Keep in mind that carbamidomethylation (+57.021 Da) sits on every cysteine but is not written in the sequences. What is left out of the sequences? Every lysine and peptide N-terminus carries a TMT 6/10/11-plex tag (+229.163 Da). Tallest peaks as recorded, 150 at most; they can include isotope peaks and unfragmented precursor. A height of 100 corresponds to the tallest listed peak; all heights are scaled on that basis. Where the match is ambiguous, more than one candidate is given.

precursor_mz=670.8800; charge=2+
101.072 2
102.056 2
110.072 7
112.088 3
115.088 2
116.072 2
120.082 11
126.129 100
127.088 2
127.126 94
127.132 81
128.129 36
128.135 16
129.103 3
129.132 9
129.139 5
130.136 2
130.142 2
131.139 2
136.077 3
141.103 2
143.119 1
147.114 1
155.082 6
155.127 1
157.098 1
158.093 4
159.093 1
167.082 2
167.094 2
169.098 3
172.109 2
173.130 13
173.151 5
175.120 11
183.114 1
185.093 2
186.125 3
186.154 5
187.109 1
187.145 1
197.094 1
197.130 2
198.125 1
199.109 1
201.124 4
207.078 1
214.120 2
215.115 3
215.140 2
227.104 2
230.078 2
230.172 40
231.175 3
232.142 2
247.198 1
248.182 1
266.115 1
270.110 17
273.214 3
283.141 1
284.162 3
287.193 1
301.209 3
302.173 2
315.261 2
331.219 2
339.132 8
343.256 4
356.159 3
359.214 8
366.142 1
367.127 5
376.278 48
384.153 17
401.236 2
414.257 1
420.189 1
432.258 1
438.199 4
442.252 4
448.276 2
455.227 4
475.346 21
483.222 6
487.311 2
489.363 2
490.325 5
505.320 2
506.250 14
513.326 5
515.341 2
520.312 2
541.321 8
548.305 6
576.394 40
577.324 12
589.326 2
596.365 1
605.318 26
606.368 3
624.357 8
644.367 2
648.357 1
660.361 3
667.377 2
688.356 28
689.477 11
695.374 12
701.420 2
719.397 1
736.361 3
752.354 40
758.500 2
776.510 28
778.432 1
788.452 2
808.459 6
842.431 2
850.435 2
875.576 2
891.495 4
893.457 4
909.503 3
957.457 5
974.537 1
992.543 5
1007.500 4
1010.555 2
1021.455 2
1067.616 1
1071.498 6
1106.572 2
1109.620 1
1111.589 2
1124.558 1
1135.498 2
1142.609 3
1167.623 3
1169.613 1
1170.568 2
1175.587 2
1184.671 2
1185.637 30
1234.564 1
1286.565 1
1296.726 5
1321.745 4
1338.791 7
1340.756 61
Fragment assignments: 175.12 (y1); 232.14 (y2); 432.26 (y4); 287.19 (b1); 401.24 (b3); 548.31 (b4); 695.37 (b5); 808.46 (b6); 909.50 (b7); 1010.56 (b8); 1109.62 (b9); 158.09 (y1-NH3); 215.12 (y2-NH3); 891.50 (b7-H2O); 992.54 (b8-H2O); 520.31 (a4); 667.38 (a5); 1340.76 (p); 112.09 (Imm-R-NH3); 120.08 (Imm-F); 230.17 (intact tag); 126.13 (tag reporter); 127.13 (tag reporter); 127.13 (tag reporter); 128.13 (tag reporter); 128.14 (tag reporter); 129.13 (tag reporter); 129.14 (tag reporter); 130.14 (tag reporter); 130.14 (tag reporter); 131.14 (tag reporter); 231.18 (intact tag iso1)
Possible peptides:
1) GGGFFLTTVGR 90%
Mods: only the fixed ones
Calculated monoisotopic mass: 1339.7451 Da
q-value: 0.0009
Protein: DNA topoisomerase (topB, Q0K5G1)
Residues: 185-195
Precursor neutral mass: 1339.745 Da

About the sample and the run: Source species: Cupriavidus necator H16. Experimental condition: strain: H16; material: cells. For digestion, trypsin was used. Instrument of acquisition: Q Exactive. Fragment m/z values are singly charged equivalents where a charge could be assigned, and as recorded otherwise.